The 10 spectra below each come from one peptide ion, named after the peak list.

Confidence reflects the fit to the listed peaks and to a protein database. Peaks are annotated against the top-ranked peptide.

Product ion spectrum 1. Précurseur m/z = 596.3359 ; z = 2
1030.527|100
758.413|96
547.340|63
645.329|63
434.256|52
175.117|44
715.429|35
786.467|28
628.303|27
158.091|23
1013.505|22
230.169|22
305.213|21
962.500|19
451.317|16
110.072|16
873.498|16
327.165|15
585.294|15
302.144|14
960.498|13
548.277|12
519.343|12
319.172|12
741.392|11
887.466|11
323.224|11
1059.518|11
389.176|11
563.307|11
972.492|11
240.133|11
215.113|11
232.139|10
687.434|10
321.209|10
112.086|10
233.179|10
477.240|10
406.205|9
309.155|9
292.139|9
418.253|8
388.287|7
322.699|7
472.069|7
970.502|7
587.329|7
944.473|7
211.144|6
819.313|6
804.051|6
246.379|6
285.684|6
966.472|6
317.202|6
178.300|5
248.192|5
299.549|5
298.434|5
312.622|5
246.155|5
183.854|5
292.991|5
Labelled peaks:
175.117 → y1 +R
232.139 → y2 +G
319.172 → y3 +S
406.205 → y4 +S
477.240 → y5 +A
548.277 → y6 +A
645.329 → y7 +P
758.413 → y8 +L
434.256 → b1 +(tmtpro)-E
547.340 → b2 +L
715.429 → b4 +PA
786.467 → b5 +A
873.498 → b6 +S
158.091 → y1-NH3
215.113 → y2-NH3
302.144 → y3-NH3
389.176 → y4-NH3
628.303 → y7-NH3
741.392 → y8-NH3
519.343 → a2
687.434 → a4
587.329 → precursor-H2O++
211.144 → LP internal
240.133 → PAA internal
327.165 → PAAS internal
112.086 → immonium R-NH3
305.213 → tag ion
Suggested sequence: (tmtpro)-ELPAASSGR [firm, 99%]

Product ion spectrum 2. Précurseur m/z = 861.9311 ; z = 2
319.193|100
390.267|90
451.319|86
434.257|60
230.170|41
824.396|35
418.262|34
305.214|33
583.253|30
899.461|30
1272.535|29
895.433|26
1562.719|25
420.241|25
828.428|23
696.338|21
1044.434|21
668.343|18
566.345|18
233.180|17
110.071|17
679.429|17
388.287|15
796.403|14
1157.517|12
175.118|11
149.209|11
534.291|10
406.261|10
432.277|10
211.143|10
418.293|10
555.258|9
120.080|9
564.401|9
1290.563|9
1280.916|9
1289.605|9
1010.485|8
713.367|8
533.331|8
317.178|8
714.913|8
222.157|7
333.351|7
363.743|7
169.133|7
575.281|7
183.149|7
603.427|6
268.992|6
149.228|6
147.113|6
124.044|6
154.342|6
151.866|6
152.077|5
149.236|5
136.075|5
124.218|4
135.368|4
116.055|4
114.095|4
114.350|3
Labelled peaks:
451.319 → y1 +K[+304.2071]
566.345 → y2 +D
679.429 → y3 +L
828.428 → y4 +C[+45.9877]
899.461 → y5 +A
1289.605 → y8 +C[+45.9877]LQ
434.257 → b1 +[+304.2071]-E
583.253 → b2 +C[+45.9877]
696.338 → b3 +L
824.396 → b4 +Q
895.433 → b5 +A
1044.434 → b6 +C[+45.9877]
1157.517 → b7 +L
1272.535 → b8 +D
406.261 → a1
555.258 → a2
668.343 → a3
796.403 → a4
305.214 → tag ion
Suggested sequence: [+304.2071]-EC[+45.9877]LQAC[+45.9877]LDK[+304.2071] [good, 90%]

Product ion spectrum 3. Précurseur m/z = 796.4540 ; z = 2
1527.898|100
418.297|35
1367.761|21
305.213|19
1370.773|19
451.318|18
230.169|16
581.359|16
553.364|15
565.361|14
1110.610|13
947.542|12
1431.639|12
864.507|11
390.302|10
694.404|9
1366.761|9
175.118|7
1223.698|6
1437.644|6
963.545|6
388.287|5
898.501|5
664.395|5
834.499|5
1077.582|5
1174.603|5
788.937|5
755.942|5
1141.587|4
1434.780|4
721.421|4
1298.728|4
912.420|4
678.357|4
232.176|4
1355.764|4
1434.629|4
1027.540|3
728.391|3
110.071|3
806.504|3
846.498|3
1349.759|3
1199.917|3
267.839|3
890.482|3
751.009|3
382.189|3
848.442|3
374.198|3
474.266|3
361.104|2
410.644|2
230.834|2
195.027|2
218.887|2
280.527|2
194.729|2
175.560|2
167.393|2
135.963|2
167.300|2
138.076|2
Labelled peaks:
451.318 → y1 +K(tmtpro)
565.361 → y2 +N
694.404 → y3 +E
864.507 → y5 +GL
1174.603 → y7 +YM(ox)
418.297 → b1 +(tmtpro)-L
581.359 → b2 +Y
728.391 → b3 +M(ox)
898.501 → b5 +GL
1027.540 → b6 +E
1141.587 → b7 +N
846.498 → y5-H2O
947.542 → y6-CH4SO
1110.610 → y7-CH4SO
664.395 → b3-CH4SO
721.421 → b4-CH4SO
834.499 → b5-CH4SO
963.545 → b6-CH4SO
1077.582 → b7-CH4SO
390.302 → a1
553.364 → a2
305.213 → tag ion
Suggested sequence: (tmtpro)-LYM(ox)GLENK(tmtpro) [firm, 99%]

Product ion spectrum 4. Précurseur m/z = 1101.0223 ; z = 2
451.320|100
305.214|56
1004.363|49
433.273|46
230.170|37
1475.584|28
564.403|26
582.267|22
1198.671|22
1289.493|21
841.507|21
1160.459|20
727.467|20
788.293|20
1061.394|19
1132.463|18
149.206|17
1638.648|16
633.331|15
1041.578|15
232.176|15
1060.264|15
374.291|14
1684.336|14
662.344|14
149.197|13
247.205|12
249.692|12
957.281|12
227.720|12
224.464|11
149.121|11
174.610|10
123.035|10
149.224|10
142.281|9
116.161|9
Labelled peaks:
451.320 → y1 +K[+304.2071]
564.403 → y2 +I
727.467 → y3 +Y
841.507 → y4 +N
1041.578 → y6 +EA
433.273 → b1 +[+304.2071]-Q
582.267 → b2 +C[+45.9877]
788.293 → b4 +C[+45.9877]G
1004.363 → b6 +TD
1061.394 → b7 +G
1160.459 → b8 +V
1289.493 → b9 +E
1132.463 → a8
305.214 → tag ion
Suggested sequence: [+304.2071]-QC[+45.9877]C[+45.9877]GTDGVEANYIK[+304.2071] [good, 90%]

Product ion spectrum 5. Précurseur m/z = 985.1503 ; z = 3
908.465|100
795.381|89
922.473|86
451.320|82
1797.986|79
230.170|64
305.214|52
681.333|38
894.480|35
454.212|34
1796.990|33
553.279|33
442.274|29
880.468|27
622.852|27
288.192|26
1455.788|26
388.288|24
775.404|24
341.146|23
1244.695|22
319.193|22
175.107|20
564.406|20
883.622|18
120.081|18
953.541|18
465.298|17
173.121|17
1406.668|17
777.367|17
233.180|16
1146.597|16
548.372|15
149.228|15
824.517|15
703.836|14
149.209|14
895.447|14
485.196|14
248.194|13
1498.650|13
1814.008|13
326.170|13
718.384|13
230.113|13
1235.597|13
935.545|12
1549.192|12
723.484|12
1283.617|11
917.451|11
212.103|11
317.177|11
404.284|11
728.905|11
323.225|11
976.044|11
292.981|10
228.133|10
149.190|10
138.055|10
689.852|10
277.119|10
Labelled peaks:
451.320 → y1 +K[+304.2071]
883.622 → y2 +K[+304.2071]
1244.695 → y5 +PC[+45.9877]D
622.852 → y5++
1455.788 → y7 +PN
917.451 → y10++ +QC[+45.9877]T
454.212 → b1 +[+304.2071]-C[+45.9877]
553.279 → b2 +V
681.333 → b3 +Q
795.381 → b4 +N
908.465 → b5 +L
1498.650 → b10
777.367 → b4-H2O
880.468 → a5
326.170 → LPD internal
341.146 → PDQ internal
305.214 → tag ion
Suggested sequence: [+304.2071]-C[+45.9877]VQNLPDQC[+45.9877]TPNPC[+45.9877]DK[+304.2071]K[+304.2071] [good, 90%]

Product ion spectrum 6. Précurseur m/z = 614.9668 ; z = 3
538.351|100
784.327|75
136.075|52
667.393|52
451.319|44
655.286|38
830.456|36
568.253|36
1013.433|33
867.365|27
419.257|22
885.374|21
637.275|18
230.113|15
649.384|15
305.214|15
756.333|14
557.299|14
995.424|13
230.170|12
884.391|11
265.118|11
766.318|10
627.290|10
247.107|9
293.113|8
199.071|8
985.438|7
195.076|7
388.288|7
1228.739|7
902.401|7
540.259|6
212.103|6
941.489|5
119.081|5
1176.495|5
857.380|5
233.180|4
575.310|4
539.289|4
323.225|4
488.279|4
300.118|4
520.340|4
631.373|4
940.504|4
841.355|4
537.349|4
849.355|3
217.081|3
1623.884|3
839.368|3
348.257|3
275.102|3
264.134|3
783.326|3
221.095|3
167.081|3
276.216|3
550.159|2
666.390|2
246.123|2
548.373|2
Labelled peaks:
451.319 → y1 +K[+304.2071]
538.351 → y2 +S
667.393 → y3 +E
830.456 → y4 +Y
419.257 → b1 +[+304.2071]-N
568.253 → b2 +C[+45.9877]
655.286 → b3 +S
784.327 → b4 +E
885.374 → b5 +T
1013.433 → b6 +Q
1176.495 → b7 +Y
520.340 → y2-H2O
649.384 → y3-H2O
940.504 → y5-H2O
941.489 → y5-NH3
637.275 → b3-H2O
766.318 → b4-H2O
867.365 → b5-H2O
995.424 → b6-H2O
540.259 → a2
627.290 → a3
756.333 → a4
857.380 → a5
985.438 → a6
199.071 → SE-H2O internal
212.103 → TQ-H2O internal
217.081 → SE internal
230.113 → TQ internal
265.118 → YE-CO internal
275.102 → YE-H2O internal
293.113 → YE internal
136.075 → immonium Y
305.214 → tag ion
Suggested sequence: [+304.2071]-NC[+45.9877]SETQYESK[+304.2071] [good, 90%]

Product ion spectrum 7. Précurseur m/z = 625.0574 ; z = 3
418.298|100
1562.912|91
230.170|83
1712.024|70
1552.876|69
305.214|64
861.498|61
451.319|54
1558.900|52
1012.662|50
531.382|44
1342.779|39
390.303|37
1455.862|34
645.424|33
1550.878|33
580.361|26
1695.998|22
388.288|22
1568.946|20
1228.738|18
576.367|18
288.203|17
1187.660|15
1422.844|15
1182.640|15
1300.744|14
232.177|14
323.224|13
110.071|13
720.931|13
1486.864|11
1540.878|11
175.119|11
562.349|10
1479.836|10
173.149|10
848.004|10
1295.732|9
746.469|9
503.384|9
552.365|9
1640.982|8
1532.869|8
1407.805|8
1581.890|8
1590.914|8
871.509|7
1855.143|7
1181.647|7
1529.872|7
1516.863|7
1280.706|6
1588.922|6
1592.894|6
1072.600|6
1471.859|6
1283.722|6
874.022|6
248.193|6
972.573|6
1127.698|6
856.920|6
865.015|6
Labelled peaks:
451.319 → y1 +K(tmtpro)
580.361 → y2 +E
1012.662 → y3 +K(tmtpro)
1127.698 → y4 +D
1228.738 → y5 +T
1342.779 → y6 +N
1455.862 → y7 +I
418.298 → b1 +(tmtpro)-L
531.382 → b2 +I
645.424 → b3 +N
746.469 → b4 +T
861.498 → b5 +D
1422.844 → b7 +K(tmtpro)E
562.349 → y2-H2O
390.303 → a1
503.384 → a2
305.214 → tag ion
Suggested sequence: (tmtpro)-LINTDK(tmtpro)EK(tmtpro) [firm, 99%]

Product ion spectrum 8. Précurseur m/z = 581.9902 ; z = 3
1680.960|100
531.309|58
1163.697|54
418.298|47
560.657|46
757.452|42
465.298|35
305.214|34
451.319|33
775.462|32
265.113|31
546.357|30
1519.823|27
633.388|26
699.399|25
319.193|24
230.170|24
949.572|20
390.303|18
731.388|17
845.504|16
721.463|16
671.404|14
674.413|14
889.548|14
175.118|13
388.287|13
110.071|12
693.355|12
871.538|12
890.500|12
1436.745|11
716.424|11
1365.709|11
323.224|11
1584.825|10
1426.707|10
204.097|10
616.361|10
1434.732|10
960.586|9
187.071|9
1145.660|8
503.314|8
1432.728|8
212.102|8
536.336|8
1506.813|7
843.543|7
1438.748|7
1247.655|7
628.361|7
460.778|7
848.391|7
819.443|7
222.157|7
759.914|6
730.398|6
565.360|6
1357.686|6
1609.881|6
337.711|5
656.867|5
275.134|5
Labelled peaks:
451.319 → y1 +K(tmtpro)
565.360 → y2 +N
721.463 → y3 +R
949.572 → y5 +LD
418.298 → b1 +(tmtpro)-L
616.361 → b3-CH4SO
731.388 → b4-CH4SO
390.303 → a1
560.657 → precursor-CH4SO+++
305.214 → tag ion
Suggested sequence: (tmtpro)-LM(ox)DDLDRNK(tmtpro) [good, 90%]

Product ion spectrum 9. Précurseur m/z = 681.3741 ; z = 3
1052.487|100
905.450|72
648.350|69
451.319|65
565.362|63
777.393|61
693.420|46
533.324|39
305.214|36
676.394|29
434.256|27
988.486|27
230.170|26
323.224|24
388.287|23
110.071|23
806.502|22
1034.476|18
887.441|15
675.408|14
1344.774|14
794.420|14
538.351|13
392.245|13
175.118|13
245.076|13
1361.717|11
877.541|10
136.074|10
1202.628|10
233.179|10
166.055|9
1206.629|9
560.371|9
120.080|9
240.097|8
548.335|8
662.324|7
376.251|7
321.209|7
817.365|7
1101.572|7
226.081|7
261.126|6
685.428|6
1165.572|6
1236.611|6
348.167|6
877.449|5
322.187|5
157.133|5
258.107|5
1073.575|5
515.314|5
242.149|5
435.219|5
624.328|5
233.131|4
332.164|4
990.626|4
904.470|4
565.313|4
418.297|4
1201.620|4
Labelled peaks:
451.319 → y1 +K(tmtpro)
565.362 → y2 +N
693.420 → y3 +Q
806.502 → y4 +I
877.541 → y5 +A
990.626 → y6 +L
434.256 → b1 +(tmtpro)-E
533.324 → b2 +V
648.350 → b3 +D
777.393 → b4 +E
905.450 → b5 +Q
1052.487 → b6 +M(ox)
1165.572 → b7 +L
1236.611 → b8 +A
548.335 → y2-NH3
675.408 → y3-H2O
676.394 → y3-NH3
515.314 → b2-H2O
887.441 → b5-H2O
988.486 → b6-CH4SO
1034.476 → b6-H2O
1101.572 → b7-CH4SO
233.131 → M(ox)L-CO internal
240.097 → EQ-H2O internal
242.149 → IQ internal
245.076 → DE internal
258.107 → EQ internal
261.126 → M(ox)L internal
332.164 → M(ox)LA internal
305.214 → tag ion
Suggested sequence: (tmtpro)-EVDEQM(ox)LAIQNK(tmtpro) [firm, 99%]

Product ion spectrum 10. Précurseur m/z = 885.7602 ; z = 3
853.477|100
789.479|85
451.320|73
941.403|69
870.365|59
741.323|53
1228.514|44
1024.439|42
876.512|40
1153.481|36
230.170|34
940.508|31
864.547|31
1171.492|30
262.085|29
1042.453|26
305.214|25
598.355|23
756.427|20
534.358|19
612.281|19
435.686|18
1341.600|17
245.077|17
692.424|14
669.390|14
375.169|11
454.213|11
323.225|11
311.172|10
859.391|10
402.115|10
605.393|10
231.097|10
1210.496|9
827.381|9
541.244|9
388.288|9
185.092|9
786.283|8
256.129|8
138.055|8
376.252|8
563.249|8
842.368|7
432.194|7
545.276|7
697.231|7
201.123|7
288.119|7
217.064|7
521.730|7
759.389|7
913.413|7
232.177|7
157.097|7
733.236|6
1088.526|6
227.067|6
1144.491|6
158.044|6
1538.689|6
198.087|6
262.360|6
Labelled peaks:
451.320 → y1 +K[+304.2071]
598.355 → y2 +M[+15.9949]
669.390 → y3 +A
756.427 → y4 +S
853.477 → y5 +P
940.508 → y6 +S
454.213 → b1 +[+304.2071]-C[+45.9877]
541.244 → b2 +S
612.281 → b3 +A
741.323 → b4 +E
870.365 → b5 +E
941.403 → b6 +A
1042.453 → b7 +T
1171.492 → b8 +E
1228.514 → b9 +G
1341.600 → b10 +L
534.358 → y2-CH4SO
605.393 → y3-CH4SO
692.424 → y4-CH4SO
789.479 → y5-CH4SO
876.512 → y6-CH4SO
1024.439 → b7-H2O
1153.481 → b8-H2O
1210.496 → b9-H2O
842.368 → a5
913.413 → a6
157.097 → SP-CO internal
185.092 → SP internal
201.123 → LS internal
231.097 → TE internal
256.129 → PSA internal
262.085 → M[+15.9949]N internal
288.119 → SAE internal
375.169 → LM[+15.9949]N internal
432.194 → GLM[+15.9949]N internal
305.214 → tag ion
Suggested sequence: [+304.2071]-C[+45.9877]SAEEATEGLM[+15.9949]NLSPSAM[+15.9949]K[+304.2071] [good, 90%]

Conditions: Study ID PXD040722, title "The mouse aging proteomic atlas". The specimen is from Mus musculus. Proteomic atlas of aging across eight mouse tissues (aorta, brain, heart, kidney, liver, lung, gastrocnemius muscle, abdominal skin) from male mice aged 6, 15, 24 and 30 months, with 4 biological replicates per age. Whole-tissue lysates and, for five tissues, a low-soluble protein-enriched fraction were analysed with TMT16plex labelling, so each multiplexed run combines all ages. Protease: trypsin. Data were collected on Orbitrap Fusion Lumos.